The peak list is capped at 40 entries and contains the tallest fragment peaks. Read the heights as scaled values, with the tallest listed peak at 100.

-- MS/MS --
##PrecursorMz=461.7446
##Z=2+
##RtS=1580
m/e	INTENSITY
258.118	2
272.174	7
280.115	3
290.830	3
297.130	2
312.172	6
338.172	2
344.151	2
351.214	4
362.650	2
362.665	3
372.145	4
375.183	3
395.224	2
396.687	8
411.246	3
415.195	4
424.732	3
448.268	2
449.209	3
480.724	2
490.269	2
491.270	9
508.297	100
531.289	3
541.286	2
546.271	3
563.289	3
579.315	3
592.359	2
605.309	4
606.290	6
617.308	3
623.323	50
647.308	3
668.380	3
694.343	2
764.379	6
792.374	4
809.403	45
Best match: IWDPVHR (99%)
Mods: none; Formula: C43H63N13O10; Calculated mass: 921.4821 Da; Share of listed intensity explained: 73%; Backbone bonds with an ion: 4 of 6; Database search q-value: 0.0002; Protein's organism: Homo sapiens; Precursor neutral mass: 921.475 Da
Peak labels: y3 +VHR at 411.246, y4 +P at 508.297, y5 +D at 623.323, y6 +W at 809.403, b3 +IWD at 415.195, y4-NH3 at 491.270, y5-H2O at 605.309, y6-NH3 at 792.374, y6-NH3^2 at 396.687, a2 at 272.174, DPVH internal at 449.209

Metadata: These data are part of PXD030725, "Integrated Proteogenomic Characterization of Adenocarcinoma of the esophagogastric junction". The biological source of the sample is Homo sapiens. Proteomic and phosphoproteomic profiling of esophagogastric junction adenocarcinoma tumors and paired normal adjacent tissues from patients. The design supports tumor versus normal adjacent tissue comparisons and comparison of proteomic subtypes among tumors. The sample: material: esophagogastric junction tissue. The protease here was trypsin. MS used: autoflex.